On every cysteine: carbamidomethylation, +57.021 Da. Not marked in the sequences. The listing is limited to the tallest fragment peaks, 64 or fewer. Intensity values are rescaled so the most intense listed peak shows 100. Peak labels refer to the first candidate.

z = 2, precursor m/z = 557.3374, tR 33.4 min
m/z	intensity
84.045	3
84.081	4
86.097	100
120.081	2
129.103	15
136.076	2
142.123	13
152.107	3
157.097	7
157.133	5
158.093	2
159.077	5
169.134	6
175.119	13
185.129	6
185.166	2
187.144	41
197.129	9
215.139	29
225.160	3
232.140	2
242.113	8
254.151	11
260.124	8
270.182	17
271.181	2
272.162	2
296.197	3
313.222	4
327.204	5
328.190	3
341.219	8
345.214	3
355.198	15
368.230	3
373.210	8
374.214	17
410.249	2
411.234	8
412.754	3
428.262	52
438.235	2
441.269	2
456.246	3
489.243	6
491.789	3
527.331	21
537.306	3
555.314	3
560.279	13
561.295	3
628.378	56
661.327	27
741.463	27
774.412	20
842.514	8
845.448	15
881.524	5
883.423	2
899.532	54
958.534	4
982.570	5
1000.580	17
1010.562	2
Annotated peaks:
86.097: imm(L/I)
129.103: internal VG-CO
157.097: internal VG
158.093: y_1-NH3+
159.077: internal TG
175.119: y_1+
187.144: a_2+
197.129: b_2-H2O+
215.139: b_2+
232.140: y_2+
242.113: internal TGT-H2O
254.151: b_3-H2O+
260.124: internal TGT
272.162: b_3+
296.197: internal VPV
345.214: a_4+
355.198: b_4-H2O+
373.210: b_4+
410.249: y_4-H2O+
411.234: y_4-NH3+
412.754: y_8-H2O++
428.262: y_4+
441.269: y_9-H2O++
491.789: y_10-H2O++
527.331: y_5+
628.378: y_6+
741.463: y_7+
842.514: y_8+
881.524: y_9-H2O+
899.532: y_9+
982.570: y_10-H2O+
1000.580: y_10+
ID: ITGTLTVPVGR (prob. 0.99)
Calculated monoisotopic mass: 1112.6554 Da
Matched intensity: 72%
Bond coverage: 9 of 10
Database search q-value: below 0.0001
From protein: Aspartate-semialdehyde dehydrogenase (asd, A0A2S8IV01)
Position in protein: 325-335

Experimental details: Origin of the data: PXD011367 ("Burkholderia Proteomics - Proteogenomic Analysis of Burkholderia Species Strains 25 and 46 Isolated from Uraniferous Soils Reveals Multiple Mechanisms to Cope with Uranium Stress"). The sample analysed here came from Burkholderia sp. H5.7(2011). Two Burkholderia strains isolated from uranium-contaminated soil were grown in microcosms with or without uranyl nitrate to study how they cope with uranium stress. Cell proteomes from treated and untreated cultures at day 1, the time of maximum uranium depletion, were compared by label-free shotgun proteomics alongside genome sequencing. Conditions of this sample: strain: SRS-46; genome: SAMN08567954; material: cells; treatment: untreated (no uranium); dose: 0 µM uranium; time: 1 day; medium: 4 M medium with 0.04% yeast extract. The digesting enzyme was trypsin. The peptides were measured on Q Exactive.